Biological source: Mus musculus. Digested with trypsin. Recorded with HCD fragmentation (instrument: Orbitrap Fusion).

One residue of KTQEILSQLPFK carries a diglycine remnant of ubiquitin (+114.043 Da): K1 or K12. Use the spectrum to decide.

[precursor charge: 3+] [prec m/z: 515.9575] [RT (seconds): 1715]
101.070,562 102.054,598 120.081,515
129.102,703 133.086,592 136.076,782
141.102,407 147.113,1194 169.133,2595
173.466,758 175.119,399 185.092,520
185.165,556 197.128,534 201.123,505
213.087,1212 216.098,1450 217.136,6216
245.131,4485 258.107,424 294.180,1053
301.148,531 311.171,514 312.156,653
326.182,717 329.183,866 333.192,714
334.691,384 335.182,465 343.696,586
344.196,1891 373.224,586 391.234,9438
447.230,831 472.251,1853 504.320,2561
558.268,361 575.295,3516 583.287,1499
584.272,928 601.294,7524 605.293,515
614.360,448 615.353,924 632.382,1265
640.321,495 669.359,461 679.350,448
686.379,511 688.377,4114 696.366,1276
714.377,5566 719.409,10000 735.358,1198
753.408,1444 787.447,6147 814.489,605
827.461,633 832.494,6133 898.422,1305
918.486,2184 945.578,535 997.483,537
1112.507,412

Localization to K1 is in line with y3+ at 391.234, b4+ at 601.294 and y6+ at 719.409; localization to K12 is not. The site turns out to be K1: K[+114.0429]TQEILSQLPFK.

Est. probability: 99%
Annotated peaks:
mz,ion
147.113,y1+
294.180,y2+
391.234,y3+
504.320,y4+
632.382,y5+
719.409,y6+
832.494,y7+
945.578,y8+
344.196,b2+
472.251,b3+
601.294,b4+
301.148,b4++
714.377,b5+
827.461,b6+
129.102,y1-H2O+
373.224,y3-H2O+
615.353,y5-NH3+
814.489,y7-H2O+
326.182,b2-H2O+
583.287,b4-H2O+
584.272,b4-NH3+
696.366,b5-H2O+
686.379,a5+
201.123,int. LS
216.098,int. SQ
258.107,int. QE
311.171,int. LSQ-H2O
329.183,int. LSQ
101.070,imm Q
102.054,imm E
120.081,imm F